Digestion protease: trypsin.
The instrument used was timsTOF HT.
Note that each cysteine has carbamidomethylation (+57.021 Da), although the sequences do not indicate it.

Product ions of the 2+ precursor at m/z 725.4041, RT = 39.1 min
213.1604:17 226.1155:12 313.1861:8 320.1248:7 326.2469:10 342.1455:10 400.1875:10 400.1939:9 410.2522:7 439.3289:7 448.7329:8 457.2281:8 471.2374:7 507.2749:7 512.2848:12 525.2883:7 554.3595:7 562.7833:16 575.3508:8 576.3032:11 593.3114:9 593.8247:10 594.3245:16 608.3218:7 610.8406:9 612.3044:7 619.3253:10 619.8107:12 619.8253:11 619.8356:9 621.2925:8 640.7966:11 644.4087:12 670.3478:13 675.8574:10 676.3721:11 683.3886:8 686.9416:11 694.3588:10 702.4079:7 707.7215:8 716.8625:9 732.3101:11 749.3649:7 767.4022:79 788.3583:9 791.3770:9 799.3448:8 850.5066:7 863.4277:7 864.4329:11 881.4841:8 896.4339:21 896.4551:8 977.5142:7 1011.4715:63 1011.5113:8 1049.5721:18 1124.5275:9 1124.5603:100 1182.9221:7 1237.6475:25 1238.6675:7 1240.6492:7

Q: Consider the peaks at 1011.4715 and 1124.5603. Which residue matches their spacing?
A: The gap is 113.0888, which matches leucine or isoleucine (L/I), residue mass 113.0841.

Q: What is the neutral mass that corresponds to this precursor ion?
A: 1448.794 Da, obtained as 2 × (m/z − 1.00728).

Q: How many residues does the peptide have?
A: Number of residues: 13.

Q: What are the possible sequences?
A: VLILDEPSAHLDK
Posterior probability: 99%

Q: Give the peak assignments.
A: 213.1604 b(2), 326.2469 b(3), 439.3289 b(4), 448.7329 y(8) 2+, 512.2848 y(4), 554.3595 b(5), 562.7833 y(10) 2+, 619.3253 y(11) 2+, 619.8253 y(11) 2+ isotope, 670.3478 y(6), 675.8574 y(12) 2+, 683.3886 b(6), 767.4022 y(7), 896.4551 y(8), 1011.4715 y(9), 1124.5603 y(10), 1237.6475 y(11)